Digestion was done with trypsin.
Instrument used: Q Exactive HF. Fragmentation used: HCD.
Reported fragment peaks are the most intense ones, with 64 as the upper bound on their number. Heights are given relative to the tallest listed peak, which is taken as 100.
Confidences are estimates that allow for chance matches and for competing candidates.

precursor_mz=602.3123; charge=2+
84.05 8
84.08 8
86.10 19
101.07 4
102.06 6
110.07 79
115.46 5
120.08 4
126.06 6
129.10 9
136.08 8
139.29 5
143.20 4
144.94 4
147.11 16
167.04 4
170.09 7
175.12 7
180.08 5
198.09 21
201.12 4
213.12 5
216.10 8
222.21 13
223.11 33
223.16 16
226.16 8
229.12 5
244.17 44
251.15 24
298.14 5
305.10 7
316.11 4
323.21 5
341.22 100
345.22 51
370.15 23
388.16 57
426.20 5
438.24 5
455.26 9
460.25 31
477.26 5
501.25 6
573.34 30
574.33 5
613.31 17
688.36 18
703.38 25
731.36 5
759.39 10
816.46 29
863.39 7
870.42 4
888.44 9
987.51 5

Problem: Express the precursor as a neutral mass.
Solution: 1202.610 Da, the result of (m/z minus 1.00728) times 2.

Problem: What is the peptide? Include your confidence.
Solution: SYHLTFNPPK (99%)

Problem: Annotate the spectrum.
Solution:
m/z 84.08: immonium K-NH3
m/z 86.10: immonium L/I
m/z 110.07: immonium H
m/z 120.08: immonium F
m/z 129.10: y1-H2O
m/z 136.08: immonium Y
m/z 147.11: y1
m/z 223.11: a2
m/z 223.16: internal HL-CO
m/z 226.16: y2-H2O
m/z 244.17: y2
m/z 251.15: internal HL
m/z 323.21: y3-H2O
m/z 341.22: y3
m/z 370.15: b3-H2O
m/z 388.16: b3
m/z 438.24: y4-NH3
m/z 455.26: y4
m/z 501.25: b4
m/z 703.38: y6
m/z 731.36: b6-H2O
m/z 816.46: y7

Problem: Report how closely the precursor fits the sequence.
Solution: The expected m/z is 602.3115, making the error +1.4 ppm.

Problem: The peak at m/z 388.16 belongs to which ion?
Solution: m/z 388.16: b3, the first 3 residues (SYH), charge 1+.